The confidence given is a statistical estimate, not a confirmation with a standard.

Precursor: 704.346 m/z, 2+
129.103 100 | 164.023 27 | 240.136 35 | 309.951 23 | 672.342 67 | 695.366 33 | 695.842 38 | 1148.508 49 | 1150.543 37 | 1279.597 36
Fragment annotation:
129.10: y1-H2O
672.34: parent-CH4SO²⁺
1148.51: b10
695.84: parent-NH3²⁺
1150.54: y10
1279.60: y11
240.14: b2-H2O
Putative peptide: KEDGSM(ox)NLQEIK - 90%
Chemical formula: C57H98N16O23S
Theoretical neutral mass: 1406.6711 Da
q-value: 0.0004
Observed mass: 1406.677 Da
Order taken from the database: D3-E10, I11-K12

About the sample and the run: Organism: Desulfofundulus sp. TPOSR. The sample: strain: TPOSR (DSM 110707); genome: GCF_011393055.1; material: cells; treatment: lactate (20 mM) as electron donor; time: mid-exponential phase. Protease: trypsin. The mass spectrometer used was Orbitrap Exploris 480, with HCD as the fragmentation method.